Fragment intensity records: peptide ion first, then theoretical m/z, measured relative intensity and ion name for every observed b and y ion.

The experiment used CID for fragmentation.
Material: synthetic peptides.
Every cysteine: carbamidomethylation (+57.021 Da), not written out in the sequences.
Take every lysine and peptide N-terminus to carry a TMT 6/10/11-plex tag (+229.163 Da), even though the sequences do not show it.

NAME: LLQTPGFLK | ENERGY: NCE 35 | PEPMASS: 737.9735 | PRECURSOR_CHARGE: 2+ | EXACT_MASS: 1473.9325
m/z	Intensität	Zuordnung
343.254	30	b1
376.276	20	y1
456.338	31	b2
489.360	12	y2
584.397	51	b3
636.428	5	y3
685.445	70	b4
693.450	7	y4
790.502	100	y5
839.519	2	b6
891.550	37	y6
986.587	11	b7
1019.609	20	y7
1099.671	13	b8
1132.693	28	y8

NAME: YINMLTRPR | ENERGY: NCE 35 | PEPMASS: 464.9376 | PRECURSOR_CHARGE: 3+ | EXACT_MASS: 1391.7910
m/z	Intensität	Zuordnung
175.119	8	y1
265.164	4	y4^2+
272.172	18	y2
321.706	6	y5^2+
387.226	6	y6^2+
393.234	12	b1
428.273	5	y3
444.248	8	y7^2+
500.790	13	y8^2+
506.318	15	b2
529.320	26	y4
561.321	17	b7^2+
609.847	17	b8^2+
620.361	100	b3
642.405	7	y5
751.401	37	b4
773.445	3	y6
864.485	4	b5
965.533	2	b6

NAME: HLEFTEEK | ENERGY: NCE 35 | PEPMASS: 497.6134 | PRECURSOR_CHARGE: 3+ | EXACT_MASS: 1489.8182
m/z	Intensität	Zuordnung
188.642	1	y1^2+
240.660	2	b2^2+
253.163	2	y2^2+
305.182	17	b3^2+
317.684	10	y3^2+
367.229	8	b1
368.208	34	y4^2+
376.276	83	y1
378.716	82	b4^2+
429.240	75	b5^2+
441.742	41	y5^2+
480.313	25	b2
505.318	94	y2
506.263	31	y6^2+
558.282	100	b7^2+
562.805	28	y7^2+
609.356	44	b3
634.361	62	y3
735.409	11	y4
756.424	24	b4
857.472	10	b5
882.477	2	y5
986.514	4	b6

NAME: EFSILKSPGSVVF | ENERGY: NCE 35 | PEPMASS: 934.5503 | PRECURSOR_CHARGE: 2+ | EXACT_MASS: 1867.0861
m/z	Intensität	Zuordnung
359.213	4	b1
506.281	4	b2
588.873	14	b6^2+
593.313	6	b3
605.329	6	y6
632.389	14	b7^2+
680.916	2	b8^2+
692.361	5	y7
706.397	9	b4
709.426	9	b9^2+
752.942	50	b10^2+
802.477	73	b11^2+
819.481	11	b5
852.011	100	b12^2+
1049.619	10	y8
1162.703	9	y9
1176.739	16	b6
1263.771	16	b7
1275.787	2	y10
1362.819	4	y11
1509.888	5	y12

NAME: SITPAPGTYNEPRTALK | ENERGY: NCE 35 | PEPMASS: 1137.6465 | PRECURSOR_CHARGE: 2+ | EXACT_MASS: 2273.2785
m/z	Intensität	Zuordnung
317.202	2	b1
376.276	4	y1
430.286	17	b2
489.360	3	y2
531.334	34	b3
560.397	4	y3
628.387	2	b4
661.445	4	y4
699.424	33	b5
788.438	17	y12^2+
796.477	1	b6
807.428	2	b13^2+
817.546	1	y5
823.957	1	y13^2+
853.498	3	b7
872.483	38	y14^2+
893.470	5	b15^2+
914.598	100	y6
923.007	17	y15^2+
950.012	11	b16^2+
954.546	4	b8
979.549	10	y16^2+
1043.641	4	y7
1117.609	6	b9
1157.684	4	y8
1231.652	7	b10
1320.747	7	y9
1360.695	61	b11
1421.795	2	y10
1457.747	1	b12
1478.816	5	y11
1575.869	73	y12
1613.849	4	b13
1646.906	9	y13
1743.959	96	y14
1785.933	4	b15
1845.007	26	y15
1899.017	5	b16
1958.091	5	y16

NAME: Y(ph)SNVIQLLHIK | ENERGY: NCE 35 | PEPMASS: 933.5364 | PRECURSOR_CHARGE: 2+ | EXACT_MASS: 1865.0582
m/z	Intensität	Zuordnung
376.276	86	y1
473.200	15	b1
489.360	67	y2
490.826	10	y6^2+
547.368	1	y7^2+
560.232	10	b2
626.419	97	y3
653.924	2	y9^2+
674.275	21	b3
689.360	21	b9^2+
697.440	4	y10^2+
739.503	65	y4
745.902	31	b10^2+
773.343	48	b4
852.587	46	y5
886.427	100	b5
980.645	55	y6
1014.486	49	b6
1093.729	52	y7
1127.570	60	b7
1192.798	14	y8
1240.654	80	b8
1306.841	13	y9
1377.713	52	b9
1393.873	21	y10
1490.797	50	b10

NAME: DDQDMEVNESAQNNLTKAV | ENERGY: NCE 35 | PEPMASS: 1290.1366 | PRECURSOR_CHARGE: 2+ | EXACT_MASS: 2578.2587
m/z	Intensität	Zuordnung
460.224	38	b2
546.381	14	y3
588.283	11	b3
647.429	21	y4
702.388	5	y11^2+
703.310	100	b4
760.513	11	y5
834.350	25	b5
874.556	15	y6
963.393	79	b6
988.599	24	y7
1062.461	48	b7
1116.657	20	y8
1118.042	9	y18^2+
1176.504	33	b8
1187.695	60	y9
1196.079	82	b17^2+
1231.597	90	b18^2+
1274.727	22	y10
1305.547	32	b9
1392.579	15	b10
1403.769	18	y11
1463.616	13	b11
1517.812	47	y12
1591.674	16	b12
1616.880	27	y13
1705.717	11	b13
1745.923	12	y14
1819.760	9	b14
1876.964	38	y15
1932.844	10	b15
1991.990	5	y16